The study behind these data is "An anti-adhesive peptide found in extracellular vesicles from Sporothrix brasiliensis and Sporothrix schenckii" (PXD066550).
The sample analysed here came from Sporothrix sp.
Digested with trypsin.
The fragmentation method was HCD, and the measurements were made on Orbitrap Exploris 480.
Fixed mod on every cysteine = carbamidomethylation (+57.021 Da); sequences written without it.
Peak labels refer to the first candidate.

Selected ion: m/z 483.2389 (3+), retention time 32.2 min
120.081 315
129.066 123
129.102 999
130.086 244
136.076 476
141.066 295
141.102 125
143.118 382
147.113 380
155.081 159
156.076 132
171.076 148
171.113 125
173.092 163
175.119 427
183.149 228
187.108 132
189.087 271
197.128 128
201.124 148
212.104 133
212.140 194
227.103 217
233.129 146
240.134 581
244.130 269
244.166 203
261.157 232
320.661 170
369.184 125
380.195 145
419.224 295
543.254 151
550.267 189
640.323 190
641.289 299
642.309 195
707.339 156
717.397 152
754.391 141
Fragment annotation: 147.113 [y1 +K], 261.157 [y3 +GG], 419.224 [y5 +SA], 550.267 [y6 +M], 380.195 [b3 +LEH], 543.254 [b4 +Y], 129.102 [y1-H2O], 130.086 [y1-NH3], 187.108 [y2-NH3], 244.130 [y3-NH3], 136.076 [imm. Y]
Best candidate: LEHYVQQMSAGGK [99%]
Calculated monoisotopic mass: 1446.6925 Da | Explained intensity: 37% | Bonds covered: 6 of 12